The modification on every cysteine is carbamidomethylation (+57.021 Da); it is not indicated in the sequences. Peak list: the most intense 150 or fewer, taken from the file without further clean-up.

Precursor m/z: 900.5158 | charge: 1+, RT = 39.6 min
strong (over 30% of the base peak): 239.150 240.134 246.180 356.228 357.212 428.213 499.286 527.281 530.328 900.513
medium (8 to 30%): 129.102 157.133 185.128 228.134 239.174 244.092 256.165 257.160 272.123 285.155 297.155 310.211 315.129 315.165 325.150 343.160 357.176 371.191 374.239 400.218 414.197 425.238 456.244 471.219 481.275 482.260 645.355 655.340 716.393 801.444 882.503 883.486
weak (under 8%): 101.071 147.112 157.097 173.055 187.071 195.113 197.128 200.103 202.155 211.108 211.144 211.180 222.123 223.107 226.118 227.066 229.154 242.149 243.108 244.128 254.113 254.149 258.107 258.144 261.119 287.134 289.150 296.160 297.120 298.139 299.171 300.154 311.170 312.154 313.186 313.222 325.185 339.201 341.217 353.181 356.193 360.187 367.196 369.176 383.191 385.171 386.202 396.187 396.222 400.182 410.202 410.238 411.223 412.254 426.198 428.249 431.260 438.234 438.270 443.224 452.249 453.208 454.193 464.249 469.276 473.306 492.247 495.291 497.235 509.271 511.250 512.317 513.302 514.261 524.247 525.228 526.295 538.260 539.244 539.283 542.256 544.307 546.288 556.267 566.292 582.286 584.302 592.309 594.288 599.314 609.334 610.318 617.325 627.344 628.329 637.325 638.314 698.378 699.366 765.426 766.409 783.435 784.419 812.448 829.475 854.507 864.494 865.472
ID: ALADGVQKV [very high, 99%]
Formula: C39H69N11O13 | Calculated mass: 899.5076 Da | Bonds covered: 8 of 8 | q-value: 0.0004 | Protein: Apolipoprotein L1 (APOL1, O14791) | Protein positions: 160-168
Marked peaks:
y2 246.180
y3 374.239
y4 473.306
y5 530.328
y6 645.355
y7 716.393
y8 829.475
b2 185.128
b3 256.165
b4 371.191
b5 428.213
b6 527.281
b7 655.340
b8 783.435
y3-H2O 356.228
y5-NH3 513.302
y6-H2O 627.344
y6-NH3 628.329
y7-H2O 698.378
y7-NH3 699.366
y8-NH3 812.448
b4-H2O 353.181
b5-H2O 410.202
b6-H2O 509.271
b7-H2O 637.325
b7-NH3 638.314
b8-H2O 765.426
b8-NH3 766.409
a2 157.133
a5 400.218
a6 499.286
precursor-H2O 882.503
precursor-NH3 883.486
precursor 900.513
int(ADG) 244.092
int(DGV) 272.123
int(GVQ) 285.155
int(LAD) 300.154
int(ADGV) 343.160
int(LADG) 357.176
int(DGVQ) 400.182
immonium Q 101.071

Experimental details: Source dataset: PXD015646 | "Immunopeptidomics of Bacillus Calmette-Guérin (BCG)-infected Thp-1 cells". Conditions of this sample: organism: Homo sapiens infected with Mycobacterium bovis BCG; strain: THP-1; material: macrophage-like cells (PMA-differentiated); treatment: infection with BCG-GFP; extract: HLA class I-bound peptides (W6/32 immunoprecipitation); fraction: pooled odd HPLC fractions. Note that the peptides were measured with no protease digestion. Spectra from Orbitrap Fusion Lumos.